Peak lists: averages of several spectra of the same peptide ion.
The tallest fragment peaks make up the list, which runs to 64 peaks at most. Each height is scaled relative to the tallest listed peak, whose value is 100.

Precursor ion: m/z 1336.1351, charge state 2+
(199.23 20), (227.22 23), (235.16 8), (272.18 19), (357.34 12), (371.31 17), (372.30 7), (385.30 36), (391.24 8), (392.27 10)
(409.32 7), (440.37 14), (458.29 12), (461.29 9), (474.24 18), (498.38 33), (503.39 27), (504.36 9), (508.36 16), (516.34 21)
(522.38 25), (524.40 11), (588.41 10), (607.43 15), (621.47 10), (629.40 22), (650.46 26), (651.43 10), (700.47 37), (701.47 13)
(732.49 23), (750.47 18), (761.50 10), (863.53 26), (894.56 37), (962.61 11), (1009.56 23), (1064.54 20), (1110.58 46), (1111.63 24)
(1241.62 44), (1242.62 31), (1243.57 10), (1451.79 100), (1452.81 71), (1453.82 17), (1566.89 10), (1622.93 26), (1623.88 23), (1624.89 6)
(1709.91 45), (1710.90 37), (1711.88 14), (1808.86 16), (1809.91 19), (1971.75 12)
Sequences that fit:
  LLEAAMAYVSGNPIMTDDEFDQLK, probability 99%
Modified residues: none; Formula: C117H183N27O40S2; Calculated monoisotopic mass: 2670.2557 Da; Explained intensity: 68%; Bond coverage: 14 of 23; Residues the ladder does not order: E3-A5, G11-N12, P13-I14, D18-E19, D21-K24
Annotated peaks: 199.23 = a2; 227.22 = b2; 371.31 = y3-NH3; 409.32 = b4-H2O; 498.38 = b5; 503.39 = y4; 504.36 = y4 M+1; 629.40 = b6; 650.46 = y5; 651.43 = y5 M+1; 700.47 = b7; 701.47 = b7 M+1; 761.50 = y6-H2O; 863.53 = b8; 894.56 = y7; 962.61 = b9; 1009.56 = y8; 1110.58 = y9; 1111.63 = y9 M+1; 1241.62 = y10; 1242.62 = y10 M+1; 1451.79 = y12; 1452.81 = y12 M+1; 1622.93 = y14; 1623.88 = y14 M+1; 1709.91 = y15; 1710.90 = y15 M+1; 1808.86 = y16; 1809.91 = y16 M+1

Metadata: Biological source: Zea mays. Fragmentation was carried out by HCD. Fragment m/z values are accurate only to about 0.5.